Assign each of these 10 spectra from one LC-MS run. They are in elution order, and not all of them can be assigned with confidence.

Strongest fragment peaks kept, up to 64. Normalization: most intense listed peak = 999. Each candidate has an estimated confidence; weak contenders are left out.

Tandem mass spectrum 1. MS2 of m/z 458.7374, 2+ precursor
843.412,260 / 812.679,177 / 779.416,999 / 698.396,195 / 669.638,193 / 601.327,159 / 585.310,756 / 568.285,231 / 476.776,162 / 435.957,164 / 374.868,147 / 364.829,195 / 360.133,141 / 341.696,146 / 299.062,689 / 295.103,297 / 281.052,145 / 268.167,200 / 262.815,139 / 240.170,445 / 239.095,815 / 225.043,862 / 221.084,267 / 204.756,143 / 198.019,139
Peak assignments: -
Plausible peptides: unassigned
Precursor neutral mass: 915.460 Da

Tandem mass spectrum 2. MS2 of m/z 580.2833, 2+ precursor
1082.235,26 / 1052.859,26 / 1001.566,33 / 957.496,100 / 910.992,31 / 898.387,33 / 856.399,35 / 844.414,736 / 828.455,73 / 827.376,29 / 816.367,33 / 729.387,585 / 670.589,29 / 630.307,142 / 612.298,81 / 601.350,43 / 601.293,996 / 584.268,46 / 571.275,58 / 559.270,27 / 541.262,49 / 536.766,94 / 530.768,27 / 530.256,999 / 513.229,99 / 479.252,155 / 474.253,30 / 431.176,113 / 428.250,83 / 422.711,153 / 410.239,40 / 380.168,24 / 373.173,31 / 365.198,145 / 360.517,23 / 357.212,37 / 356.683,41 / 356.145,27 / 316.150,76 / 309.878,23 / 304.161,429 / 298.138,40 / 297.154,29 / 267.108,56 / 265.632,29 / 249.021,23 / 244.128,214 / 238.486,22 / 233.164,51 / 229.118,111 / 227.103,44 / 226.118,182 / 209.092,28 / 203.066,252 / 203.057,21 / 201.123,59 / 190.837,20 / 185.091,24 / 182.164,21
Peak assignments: -
Plausible peptides: none found
Precursor neutral mass: 1158.552 Da

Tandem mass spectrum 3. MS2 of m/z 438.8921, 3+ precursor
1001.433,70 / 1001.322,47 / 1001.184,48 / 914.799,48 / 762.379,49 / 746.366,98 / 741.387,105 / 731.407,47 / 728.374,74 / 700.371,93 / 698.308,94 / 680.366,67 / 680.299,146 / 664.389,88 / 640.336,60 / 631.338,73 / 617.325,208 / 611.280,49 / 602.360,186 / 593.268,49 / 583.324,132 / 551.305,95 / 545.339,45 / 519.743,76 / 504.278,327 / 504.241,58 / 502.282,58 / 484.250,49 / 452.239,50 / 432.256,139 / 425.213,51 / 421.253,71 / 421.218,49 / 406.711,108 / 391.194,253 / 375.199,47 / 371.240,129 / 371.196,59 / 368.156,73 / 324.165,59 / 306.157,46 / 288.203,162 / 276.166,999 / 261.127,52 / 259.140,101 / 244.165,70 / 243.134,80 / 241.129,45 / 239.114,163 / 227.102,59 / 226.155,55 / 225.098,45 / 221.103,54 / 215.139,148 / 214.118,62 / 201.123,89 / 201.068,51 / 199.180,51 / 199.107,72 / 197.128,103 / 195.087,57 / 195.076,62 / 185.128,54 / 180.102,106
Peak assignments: -
Plausible peptides: unidentified
Precursor neutral mass: 1313.654 Da

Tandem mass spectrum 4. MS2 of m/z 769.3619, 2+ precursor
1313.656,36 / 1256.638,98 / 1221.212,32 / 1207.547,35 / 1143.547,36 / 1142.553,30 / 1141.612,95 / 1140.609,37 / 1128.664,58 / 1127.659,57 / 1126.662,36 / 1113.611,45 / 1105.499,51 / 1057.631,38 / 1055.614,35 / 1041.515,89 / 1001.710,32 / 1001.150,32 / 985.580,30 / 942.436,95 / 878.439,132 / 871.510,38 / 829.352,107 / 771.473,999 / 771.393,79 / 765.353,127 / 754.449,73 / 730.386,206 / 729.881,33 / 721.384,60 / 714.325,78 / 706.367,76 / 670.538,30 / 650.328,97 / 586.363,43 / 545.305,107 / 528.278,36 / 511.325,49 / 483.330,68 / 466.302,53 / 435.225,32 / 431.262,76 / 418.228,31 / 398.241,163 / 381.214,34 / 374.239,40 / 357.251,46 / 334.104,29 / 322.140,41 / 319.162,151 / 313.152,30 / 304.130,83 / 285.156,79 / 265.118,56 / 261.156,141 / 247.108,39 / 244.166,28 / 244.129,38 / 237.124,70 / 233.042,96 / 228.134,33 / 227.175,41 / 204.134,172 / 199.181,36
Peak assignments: -
Plausible peptides: no peptide assigned
Precursor neutral mass: 1536.709 Da
Several fragments fit a peptide of similar m/z: LGYTYIDTGAM[+15.9949]YR (2+, m/z 770.36): b4 at 435.225, y6 at 714.325, y7 at 829.352, y8 at 942.436, y9 at 1105.499

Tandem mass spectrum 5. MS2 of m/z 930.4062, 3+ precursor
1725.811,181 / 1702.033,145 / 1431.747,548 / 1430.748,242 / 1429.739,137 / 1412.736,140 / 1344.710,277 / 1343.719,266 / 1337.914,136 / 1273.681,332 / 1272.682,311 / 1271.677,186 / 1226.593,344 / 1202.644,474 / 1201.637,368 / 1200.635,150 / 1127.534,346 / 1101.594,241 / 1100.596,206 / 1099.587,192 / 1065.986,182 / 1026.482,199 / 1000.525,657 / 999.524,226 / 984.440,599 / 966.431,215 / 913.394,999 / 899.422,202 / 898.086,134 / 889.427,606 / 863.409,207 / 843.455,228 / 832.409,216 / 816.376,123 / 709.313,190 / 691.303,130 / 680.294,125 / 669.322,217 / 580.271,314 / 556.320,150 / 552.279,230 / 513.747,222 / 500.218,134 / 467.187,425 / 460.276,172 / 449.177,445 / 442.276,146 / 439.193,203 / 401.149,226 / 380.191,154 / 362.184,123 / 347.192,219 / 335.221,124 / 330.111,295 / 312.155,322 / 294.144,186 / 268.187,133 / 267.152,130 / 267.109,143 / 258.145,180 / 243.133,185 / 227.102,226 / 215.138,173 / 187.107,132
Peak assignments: -
Plausible peptides: unidentified
Precursor neutral mass: 2788.197 Da

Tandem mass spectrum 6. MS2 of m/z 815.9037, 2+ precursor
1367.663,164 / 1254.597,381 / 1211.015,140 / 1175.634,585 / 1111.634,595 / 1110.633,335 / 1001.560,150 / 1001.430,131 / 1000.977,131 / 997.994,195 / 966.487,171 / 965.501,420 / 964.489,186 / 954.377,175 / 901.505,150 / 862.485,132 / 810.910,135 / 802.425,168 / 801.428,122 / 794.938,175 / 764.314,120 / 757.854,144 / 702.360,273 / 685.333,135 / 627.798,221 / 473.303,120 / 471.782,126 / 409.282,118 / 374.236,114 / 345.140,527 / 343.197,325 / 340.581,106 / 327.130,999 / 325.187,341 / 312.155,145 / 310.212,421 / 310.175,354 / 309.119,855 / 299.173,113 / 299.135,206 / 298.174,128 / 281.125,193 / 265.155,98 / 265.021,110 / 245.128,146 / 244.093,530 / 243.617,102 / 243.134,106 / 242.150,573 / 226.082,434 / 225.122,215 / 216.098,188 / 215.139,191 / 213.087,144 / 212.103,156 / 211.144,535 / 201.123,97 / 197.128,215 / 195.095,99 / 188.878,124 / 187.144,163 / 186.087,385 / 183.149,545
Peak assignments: -
Plausible peptides: unassigned
Precursor neutral mass: 1629.793 Da

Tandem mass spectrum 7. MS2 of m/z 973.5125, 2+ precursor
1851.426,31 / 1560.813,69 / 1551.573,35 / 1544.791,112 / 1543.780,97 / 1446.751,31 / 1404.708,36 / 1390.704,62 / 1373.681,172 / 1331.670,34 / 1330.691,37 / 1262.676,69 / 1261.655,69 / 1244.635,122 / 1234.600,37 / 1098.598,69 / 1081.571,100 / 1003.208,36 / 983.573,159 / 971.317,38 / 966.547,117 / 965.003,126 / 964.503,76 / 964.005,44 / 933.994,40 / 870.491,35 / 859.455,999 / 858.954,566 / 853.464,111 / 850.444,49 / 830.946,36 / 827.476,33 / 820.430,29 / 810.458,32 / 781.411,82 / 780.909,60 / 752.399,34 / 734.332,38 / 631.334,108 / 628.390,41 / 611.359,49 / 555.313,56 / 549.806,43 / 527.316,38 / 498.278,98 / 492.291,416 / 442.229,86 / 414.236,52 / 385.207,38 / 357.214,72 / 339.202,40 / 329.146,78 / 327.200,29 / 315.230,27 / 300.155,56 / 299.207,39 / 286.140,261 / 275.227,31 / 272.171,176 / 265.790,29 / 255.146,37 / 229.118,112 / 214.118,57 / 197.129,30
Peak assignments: -
Plausible peptides: no reliable match
Precursor neutral mass: 1945.010 Da

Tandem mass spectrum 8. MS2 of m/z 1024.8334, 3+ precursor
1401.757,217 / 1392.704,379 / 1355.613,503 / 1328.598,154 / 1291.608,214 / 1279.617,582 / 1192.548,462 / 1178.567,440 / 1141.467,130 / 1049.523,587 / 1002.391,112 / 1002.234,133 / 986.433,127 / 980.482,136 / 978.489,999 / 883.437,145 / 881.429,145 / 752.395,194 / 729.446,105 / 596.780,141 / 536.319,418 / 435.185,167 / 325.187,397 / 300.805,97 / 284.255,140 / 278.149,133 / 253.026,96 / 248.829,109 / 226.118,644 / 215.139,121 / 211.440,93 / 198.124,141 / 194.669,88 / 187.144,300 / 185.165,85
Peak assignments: -
Plausible peptides: unidentified
Precursor neutral mass: 3071.478 Da
Several fragments fit a peptide of similar m/z: TIMGGIHSTFM[+15.9949]YPQVLTEAPETDYVVR (3+, m/z 1024.49): b2 at 215.139, y4 at 536.319, y6 at 752.395, y8 at 978.489, y9 at 1049.523, y10 at 1178.567, b11 at 1192.548, y11 at 1279.617, b12 at 1355.613, y12 at 1392.704

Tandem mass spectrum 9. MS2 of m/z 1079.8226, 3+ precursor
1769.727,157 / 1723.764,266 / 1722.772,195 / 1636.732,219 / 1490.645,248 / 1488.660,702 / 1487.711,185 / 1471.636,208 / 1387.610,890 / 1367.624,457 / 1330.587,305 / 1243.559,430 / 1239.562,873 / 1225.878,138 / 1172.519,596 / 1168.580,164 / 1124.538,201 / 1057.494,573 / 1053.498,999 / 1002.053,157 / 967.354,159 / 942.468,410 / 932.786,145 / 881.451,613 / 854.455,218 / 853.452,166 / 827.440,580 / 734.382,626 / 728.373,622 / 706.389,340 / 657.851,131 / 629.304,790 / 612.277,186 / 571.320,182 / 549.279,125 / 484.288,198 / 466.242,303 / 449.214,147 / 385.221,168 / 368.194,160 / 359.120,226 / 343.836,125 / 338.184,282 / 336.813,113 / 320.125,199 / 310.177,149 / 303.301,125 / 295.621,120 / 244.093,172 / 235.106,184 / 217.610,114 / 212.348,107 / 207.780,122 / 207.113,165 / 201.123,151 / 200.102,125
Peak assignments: -
Plausible peptides: no confident match
Precursor neutral mass: 3236.446 Da
Several fragments fit a peptide of similar m/z: LRDVSYFGDADQFSFTGSADDDVVYQYR (3+, m/z 1079.49): y2 at 338.184, b3 at 385.221, y3 at 466.242, b4 at 484.288, b5 at 571.320, y4 at 629.304, y5 at 728.373, b6 at 734.382, y6 at 827.440, b7 at 881.451, y7 at 942.468, b9 at 1053.498, y8 at 1057.494, b10 at 1124.538, y9 at 1172.519, b11 at 1239.562, y10 at 1243.559, y11 at 1330.587, b12 at 1367.624, y12 at 1387.610, y13 at 1488.660, y15 at 1722.772

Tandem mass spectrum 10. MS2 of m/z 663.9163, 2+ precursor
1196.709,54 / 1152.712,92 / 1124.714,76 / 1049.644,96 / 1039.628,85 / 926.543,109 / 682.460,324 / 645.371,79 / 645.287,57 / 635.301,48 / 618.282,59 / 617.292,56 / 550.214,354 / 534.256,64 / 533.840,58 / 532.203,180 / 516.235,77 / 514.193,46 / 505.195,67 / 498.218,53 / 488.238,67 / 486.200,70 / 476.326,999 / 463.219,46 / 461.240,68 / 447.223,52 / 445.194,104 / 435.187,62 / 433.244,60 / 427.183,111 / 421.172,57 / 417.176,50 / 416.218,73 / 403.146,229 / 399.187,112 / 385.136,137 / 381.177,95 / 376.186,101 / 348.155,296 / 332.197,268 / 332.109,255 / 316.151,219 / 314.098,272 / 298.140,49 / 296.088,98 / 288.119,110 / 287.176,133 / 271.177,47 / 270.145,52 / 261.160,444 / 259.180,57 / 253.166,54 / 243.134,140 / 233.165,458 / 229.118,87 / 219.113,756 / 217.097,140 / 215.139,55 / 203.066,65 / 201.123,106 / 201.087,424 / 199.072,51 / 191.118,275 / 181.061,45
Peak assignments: -
Plausible peptides: none found
Precursor neutral mass: 1325.818 Da

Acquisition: Species sampled: Chlorobaculum tepidum TLS. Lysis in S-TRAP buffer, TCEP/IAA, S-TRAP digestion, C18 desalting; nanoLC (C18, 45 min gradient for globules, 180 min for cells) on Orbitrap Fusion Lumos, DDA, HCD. The sample: material: whole cell lysate; time: 20 hours post incubation. The protease here was trypsin. Fragmentation was carried out by HCD.